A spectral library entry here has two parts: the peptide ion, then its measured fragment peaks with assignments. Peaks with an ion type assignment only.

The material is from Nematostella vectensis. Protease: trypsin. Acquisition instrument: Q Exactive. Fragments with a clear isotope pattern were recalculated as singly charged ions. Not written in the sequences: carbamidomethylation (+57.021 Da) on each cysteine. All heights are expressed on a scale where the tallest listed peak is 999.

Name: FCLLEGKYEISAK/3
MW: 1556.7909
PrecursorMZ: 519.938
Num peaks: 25
120.081 999 immonium F
129.102 479 y1-H2O
130.086 94 y1-NH3
136.076 142 immonium Y
147.113 156 y1
186.124 118 int GK
199.180 171 int LL-CO
218.150 62 y2
227.175 99 int LL
246.127 171 int CL-CO
274.122 103 int CL
280.113 55 a2
305.183 94 y3
308.106 185 b2
387.206 52 int CLL
418.265 68 y4
421.191 66 b3
547.306 69 y5
710.371 153 y6
895.489 255 y8
1006.521 181 y9-H2O
1024.532 234 y9
1137.614 268 y10
1250.699 267 y11
1410.727 218 y12
Estimated confidence: 0.99

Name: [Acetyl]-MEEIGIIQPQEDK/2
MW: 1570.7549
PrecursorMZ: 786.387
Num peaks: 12
174.058 174 b1
303.101 347 b2
432.143 712 b3
545.226 234 b4
602.248 442 b5
616.291 999 y5
715.334 120 b6
727.328 270 y6-NH3
744.350 134 y6
857.436 451 y7
970.517 107 y8
1027.541 821 y9
Estimated confidence: 0.99

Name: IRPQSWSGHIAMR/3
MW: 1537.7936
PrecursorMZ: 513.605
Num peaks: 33
110.072 247 immonium H
158.094 12 y1-NH3
159.092 137 immonium W
167.093 23 int GH-CO
175.119 75 y1
195.088 30 int GH
223.155 25 int HI-CO
226.118 33 int PQ
251.150 17 int HI
253.166 101 b2-NH3
270.192 60 b2
282.119 19 int SGH
289.133 15 y2-NH3
306.159 15 y2
377.196 243 y3
490.281 298 y4
495.306 29 b4
507.603 34 p-H2O 3+
554.340 30 a5
581.813 19 b10 2+
582.335 113 b5
627.338 220 y5
684.360 175 y6
740.419 88 a6
768.412 38 b6
771.392 202 y7
855.444 40 b7
912.467 210 b8
1021.531 223 a9
1044.508 22 y9
1049.525 150 b9
1269.613 75 y11
1538.800 999 p
Estimated confidence: 0.99

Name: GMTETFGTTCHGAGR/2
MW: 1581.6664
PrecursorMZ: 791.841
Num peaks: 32
120.081 23 immonium F
161.074 161 a2
175.119 32 y1
189.069 248 b2
203.102 55 int TT
213.086 82 int TE-H2O
215.113 28 y2-NH3
231.097 185 int TE
232.140 104 y2
272.106 197 b3-H2O
290.116 132 b3
303.178 41 y3
314.134 89 int TET-H2O
332.146 82 int TET
360.197 310 y4
401.149 124 b4-H2O
458.705 39 y9 2+
497.259 203 y5
502.195 47 b5-H2O
638.284 90 y12-H2O 2+
647.285 48 y12 2+
657.290 131 y6
758.337 343 y7
859.388 228 y8
898.392 36 y9-H2O
916.404 999 y9
1045.464 37 y10-H2O
1063.472 963 y10
1164.522 766 y11
1293.558 98 y12
1376.600 139 y13-H2O
1394.611 199 y13
Estimated confidence: 0.99

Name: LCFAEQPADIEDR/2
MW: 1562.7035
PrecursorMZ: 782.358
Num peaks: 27
120.081 275 immonium F
175.120 176 y1
201.086 24 int AE
215.140 128 int IE-CO
219.113 30 int FA
243.134 126 int IE
246.127 81 a2
274.122 437 b2
280.111 69 int CF-CO
284.122 19 int PAD
290.146 97 y2
308.106 87 int CF
379.144 89 int CFA
419.190 28 y3
421.190 136 b3
476.212 22 int FAEQ
508.188 30 int CFAE
532.277 159 y4
647.298 30 y5
718.341 26 y6
815.389 999 y7
925.451 30 y8-H2O
926.428 106 y8-NH3
943.448 90 y8
1072.486 185 y9
1143.525 277 y10
1290.603 295 y11
Estimated confidence: 0.99